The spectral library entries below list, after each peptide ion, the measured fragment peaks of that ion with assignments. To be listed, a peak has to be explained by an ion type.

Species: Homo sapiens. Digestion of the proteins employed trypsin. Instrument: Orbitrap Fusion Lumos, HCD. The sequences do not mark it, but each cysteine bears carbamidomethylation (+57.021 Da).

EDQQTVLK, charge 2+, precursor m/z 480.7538
84.045	48	imm(E-H2O)
84.081	19	imm(K-NH3)
86.097	16	imm(L/I)
88.040	8	imm(D)
101.071	37	imm(Q)
102.055	24	a(1)+
129.103	34	y(1)-H2O+
130.087	46	y(1)-NH3+
147.113	100	y(1)+
173.129	5	int TV-CO
201.124	9	int TV
212.104	9	int QT-H2O
217.082	12	a(2)+
227.067	55	b(2)-H2O+
230.114	4	int QT
242.187	10	y(2)-H2O+
244.093	22	int DQ
245.077	7	b(2)+
257.125	5	int QQ
260.198	91	y(2)+
311.172	4	int QTV-H2O
329.183	4	int QTV
349.714	16	y(6)-H2O++
355.126	40	b(3)-H2O+
359.266	27	y(3)+
372.153	11	int DQQ
460.314	57	y(4)+
483.185	8	b(4)-H2O+
570.362	12	y(5)-H2O+
571.347	26	y(5)-NH3+
584.233	12	b(5)-H2O+
588.373	34	y(5)+
698.421	5	y(6)-H2O+
699.406	35	y(6)-NH3+
716.432	19	y(6)+
831.459	12	y(7)+
Match probability: 99%

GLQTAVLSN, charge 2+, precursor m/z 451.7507
84.045	9	imm(Q-NH3)
86.097	54	imm(L/I)
87.055	14	imm(N)
101.071	22	imm(Q)
116.034	3	y(1)-NH3+
133.061	100	y(1)+
143.118	43	a(2)+
171.113	16	b(2)+
173.092	8	int TA
173.129	8	int LS-CO
185.165	4	int VL-CO
201.123	17	int LS
202.082	8	y(2)-H2O+
203.066	34	y(2)-NH3+
212.103	8	int QT-H2O
213.160	4	int VL
220.093	60	y(2)+
230.114	9	int QT
242.150	4	int LQ
254.150	3	int TAV-H2O
272.161	11	int TAV
283.140	4	int QTA-H2O
299.172	9	b(3)+
301.151	5	int QTA
315.166	7	y(3)-H2O+
325.187	8	int LQT-H2O
333.177	12	y(3)+
343.198	4	int LQT
382.209	10	b(4)-H2O+
383.193	7	b(4)-NH3+
400.219	9	b(4)+
443.263	3	a(5)+
471.256	8	b(5)+
552.314	10	b(6)-H2O+
570.325	6	b(6)+
665.398	3	b(7)-H2O+
Match probability: 99%

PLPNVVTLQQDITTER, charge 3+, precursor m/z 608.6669
175.119	15	y(1)+
183.149	19	a(2)+
211.144	13	b(2)+
311.172	33	int PNV
387.203	13	y(3)-H2O+
405.213	100	y(3)+
410.240	20	int PNVV
422.240	7	b(4)+
486.741	10	y(8)-H2O++
506.257	50	y(4)+
511.287	7	int PNVVT
521.309	32	b(5)+
619.341	35	y(5)+
620.376	19	b(6)+
703.415	19	b(7)-H2O+
721.425	19	b(7)+
734.368	50	y(6)+
845.407	11	y(7)-NH3+
862.426	57	y(7)+
973.459	19	y(8)-NH3+
990.481	22	y(8)+
1103.563	8	y(9)+
1204.615	9	y(10)+
Match probability: 99%